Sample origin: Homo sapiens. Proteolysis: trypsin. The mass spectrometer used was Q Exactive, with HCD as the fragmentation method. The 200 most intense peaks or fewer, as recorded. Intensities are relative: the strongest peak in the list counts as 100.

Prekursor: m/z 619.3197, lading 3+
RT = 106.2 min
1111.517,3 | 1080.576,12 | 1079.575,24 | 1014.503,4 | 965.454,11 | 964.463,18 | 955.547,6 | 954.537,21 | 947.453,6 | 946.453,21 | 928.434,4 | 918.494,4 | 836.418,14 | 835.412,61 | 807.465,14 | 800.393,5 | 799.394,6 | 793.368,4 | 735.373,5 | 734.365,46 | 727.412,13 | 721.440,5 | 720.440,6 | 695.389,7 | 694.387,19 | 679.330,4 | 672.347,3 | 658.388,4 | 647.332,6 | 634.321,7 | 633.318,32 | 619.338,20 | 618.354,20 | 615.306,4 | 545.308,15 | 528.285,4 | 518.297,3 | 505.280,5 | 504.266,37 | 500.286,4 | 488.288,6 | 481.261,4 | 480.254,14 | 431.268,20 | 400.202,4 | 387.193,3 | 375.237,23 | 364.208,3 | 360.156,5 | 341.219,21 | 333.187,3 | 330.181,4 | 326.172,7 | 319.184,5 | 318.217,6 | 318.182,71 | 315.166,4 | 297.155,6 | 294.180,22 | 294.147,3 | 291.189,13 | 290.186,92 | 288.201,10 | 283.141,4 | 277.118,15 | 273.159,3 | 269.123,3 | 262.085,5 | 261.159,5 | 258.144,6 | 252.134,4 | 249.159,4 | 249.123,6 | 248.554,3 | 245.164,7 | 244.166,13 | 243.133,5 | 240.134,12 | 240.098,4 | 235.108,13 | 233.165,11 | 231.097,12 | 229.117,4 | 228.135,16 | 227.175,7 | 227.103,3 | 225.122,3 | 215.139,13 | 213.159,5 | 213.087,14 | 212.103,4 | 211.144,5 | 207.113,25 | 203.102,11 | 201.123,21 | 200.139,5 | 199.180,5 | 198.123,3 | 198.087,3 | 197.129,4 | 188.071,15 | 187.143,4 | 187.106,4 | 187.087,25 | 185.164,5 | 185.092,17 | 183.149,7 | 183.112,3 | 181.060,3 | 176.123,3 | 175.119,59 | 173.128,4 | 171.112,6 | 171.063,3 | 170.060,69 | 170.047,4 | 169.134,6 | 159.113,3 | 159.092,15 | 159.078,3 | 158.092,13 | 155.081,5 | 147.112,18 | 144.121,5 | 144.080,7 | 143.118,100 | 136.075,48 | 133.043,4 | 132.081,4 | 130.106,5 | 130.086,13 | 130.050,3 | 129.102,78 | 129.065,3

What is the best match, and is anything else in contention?
(cam)-LFIGGLSFETTEESLR
How sure: 90%

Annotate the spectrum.
175.12 [y1] | 288.20 [y2] | 375.24 [y3] | 633.32 [y5] | 734.37 [y6] | 835.41 [y7] | 964.46 [y8] | 1111.52 [y9] | 171.11 [b1] | 318.18 [b2] | 431.27 [b3] | 488.29 [b4] | 545.31 [b5] | 658.39 [b6] | 158.09 [y1-NH3] | 615.31 [y5-H2O] | 946.45 [y8-H2O] | 647.33 [y11-H2O 2+] | 727.41 [b7-H2O] | 143.12 [a1] | 290.19 [a2] | 173.13 [LS-CO internal] | 183.11 [LS-H2O internal] | 185.09 [TT-H2O internal] | 201.12 [LS internal] | 203.10 [TT internal] | 207.11 [SF-CO internal] | 213.09 [ET-H2O internal] | 228.14 [IGG internal] | 231.10 [ET internal] | 233.17 [FI-CO internal] | 235.11 [SF internal] | 240.13 [GLS-H2O internal] | 249.12 [FE-CO internal] | 258.14 [GLS internal] | 261.16 [FI internal] | 277.12 [FE internal] | 315.17 [GGLS internal] | 341.22 [IGGL internal] | 144.12 [a1 iso1] | 176.12 [y1 iso1] | 291.19 [a2 iso1] | 319.18 [b2 iso1] | 634.32 [y5 iso1] | 735.37 [y6 iso1] | 836.42 [y7 iso1] | 947.45 [y8-H2O iso1]

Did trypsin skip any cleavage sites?
None.

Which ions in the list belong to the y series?
y1, y2, y3, y5, y6, y7, y8 and y9.

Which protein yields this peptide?
Heterogeneous nuclear ribonucleoproteins A2/B1 (HNRNPA2B1, P22626), residues 23 to 38.

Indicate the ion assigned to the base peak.
The signal at m/z 143.118 is annotated a1: the first residue (L), charge 1+, minus CO.